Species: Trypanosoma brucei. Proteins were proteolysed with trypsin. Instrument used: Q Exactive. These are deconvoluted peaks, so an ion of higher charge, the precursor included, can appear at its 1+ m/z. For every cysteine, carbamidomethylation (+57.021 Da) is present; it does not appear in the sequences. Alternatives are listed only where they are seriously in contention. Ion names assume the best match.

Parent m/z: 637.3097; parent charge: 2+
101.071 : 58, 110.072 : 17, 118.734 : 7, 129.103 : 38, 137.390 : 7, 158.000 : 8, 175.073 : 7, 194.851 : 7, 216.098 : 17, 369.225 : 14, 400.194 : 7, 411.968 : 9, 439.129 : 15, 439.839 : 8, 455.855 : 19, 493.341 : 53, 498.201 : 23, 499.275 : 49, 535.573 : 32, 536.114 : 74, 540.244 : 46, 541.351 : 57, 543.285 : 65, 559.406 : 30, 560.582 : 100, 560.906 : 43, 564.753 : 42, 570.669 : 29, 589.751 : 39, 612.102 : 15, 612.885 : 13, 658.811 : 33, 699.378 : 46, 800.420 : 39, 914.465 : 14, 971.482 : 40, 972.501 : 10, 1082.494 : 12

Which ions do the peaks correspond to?
101.071 Q immonium | 175.073 b2 | 369.225 y3 | 543.285 y5 | 699.378 y7 | 800.420 y8 | 914.465 y9 | 971.482 y10 | 1082.494 b12-NH3

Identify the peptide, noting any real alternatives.
SSQGNTGVSSPPR (99%)

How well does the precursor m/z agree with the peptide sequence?
Using the theoretical m/z of 637.3102, one obtains an error of -0.8 ppm.

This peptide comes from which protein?
Uncharacterized protein (Tb11.02.5725, Q384N3), residues 13 to 25.